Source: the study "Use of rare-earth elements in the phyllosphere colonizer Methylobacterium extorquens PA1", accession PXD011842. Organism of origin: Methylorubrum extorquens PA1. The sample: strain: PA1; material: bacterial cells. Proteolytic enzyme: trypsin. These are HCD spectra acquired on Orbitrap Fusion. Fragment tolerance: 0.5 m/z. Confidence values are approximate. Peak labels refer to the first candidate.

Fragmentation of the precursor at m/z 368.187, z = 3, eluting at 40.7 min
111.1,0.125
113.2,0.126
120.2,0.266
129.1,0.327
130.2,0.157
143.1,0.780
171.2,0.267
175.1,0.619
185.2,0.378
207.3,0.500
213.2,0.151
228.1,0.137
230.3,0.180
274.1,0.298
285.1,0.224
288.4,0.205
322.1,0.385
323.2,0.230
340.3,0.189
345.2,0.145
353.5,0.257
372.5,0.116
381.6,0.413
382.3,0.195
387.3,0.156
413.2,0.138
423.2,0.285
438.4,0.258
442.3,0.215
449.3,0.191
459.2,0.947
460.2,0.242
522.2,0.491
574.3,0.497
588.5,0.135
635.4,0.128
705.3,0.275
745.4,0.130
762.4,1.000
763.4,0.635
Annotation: y1 +R at 175.1, y2 +F at 322.1, y3 +H at 459.2, y4 +D at 574.3, y5 +M at 705.3, y5 2+ at 353.5, y6 +G at 762.4, y6 2+ at 381.6, y7 2+ +I at 438.4, b3 +LGG at 228.1, a2 at 143.1, b2 or b4 2+ at 171.2, F immonium at 120.2, y3 iso1 at 460.2, y6 iso1 at 763.4
Assignment: LGGIGMDHFR
Conf.: secure, 99%
PTMs: none
Order taken from the database: L1-G3